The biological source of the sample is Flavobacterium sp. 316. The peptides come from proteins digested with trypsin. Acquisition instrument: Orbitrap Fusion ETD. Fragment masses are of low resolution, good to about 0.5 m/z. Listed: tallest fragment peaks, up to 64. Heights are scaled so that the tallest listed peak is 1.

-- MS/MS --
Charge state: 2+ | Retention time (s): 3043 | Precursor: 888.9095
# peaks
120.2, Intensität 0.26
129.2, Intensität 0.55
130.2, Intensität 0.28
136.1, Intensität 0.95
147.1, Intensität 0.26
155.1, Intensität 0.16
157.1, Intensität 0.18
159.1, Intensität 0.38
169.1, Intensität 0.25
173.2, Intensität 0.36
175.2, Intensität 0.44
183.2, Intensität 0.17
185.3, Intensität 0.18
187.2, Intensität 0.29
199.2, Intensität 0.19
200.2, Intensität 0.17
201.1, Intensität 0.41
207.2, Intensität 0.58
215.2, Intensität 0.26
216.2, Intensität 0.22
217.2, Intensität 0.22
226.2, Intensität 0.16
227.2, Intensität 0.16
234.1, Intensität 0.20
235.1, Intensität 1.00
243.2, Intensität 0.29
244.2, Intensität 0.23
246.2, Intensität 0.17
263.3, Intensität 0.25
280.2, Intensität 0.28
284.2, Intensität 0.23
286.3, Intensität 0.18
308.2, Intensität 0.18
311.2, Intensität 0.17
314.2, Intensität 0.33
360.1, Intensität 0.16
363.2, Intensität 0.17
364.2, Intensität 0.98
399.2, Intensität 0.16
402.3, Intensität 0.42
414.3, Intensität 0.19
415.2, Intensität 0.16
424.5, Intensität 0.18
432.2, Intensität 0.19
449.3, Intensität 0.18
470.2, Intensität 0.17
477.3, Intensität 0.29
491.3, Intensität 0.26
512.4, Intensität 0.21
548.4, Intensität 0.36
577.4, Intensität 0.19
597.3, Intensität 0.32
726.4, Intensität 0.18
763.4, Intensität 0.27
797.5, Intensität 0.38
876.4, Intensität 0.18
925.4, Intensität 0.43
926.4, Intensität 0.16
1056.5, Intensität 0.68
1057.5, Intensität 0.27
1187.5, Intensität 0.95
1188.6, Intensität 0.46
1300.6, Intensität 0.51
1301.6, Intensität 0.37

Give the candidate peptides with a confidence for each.
1. YAEILMMQAEC[Carbamidomethyl]YVR	99%

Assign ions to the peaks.
157.1 y(1)-H2O, 175.2 y(1), 207.2 a(2), 235.1 b(2), 364.2 b(3), 449.3 a(4), 477.3 b(4), 597.3 y(4), 726.4 y(5), 797.5 y(6), 925.4 y(7), 926.4 y(7) isotope, 1056.5 y(8), 1057.5 y(8) isotope, 1187.5 y(9), 1188.6 y(9) isotope, 1300.6 y(10), 1301.6 y(10) isotope

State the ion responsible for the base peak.
The ion b(2) gives the peak at m/z 235.1; it corresponds to the first 2 residues (YA), charge 1+.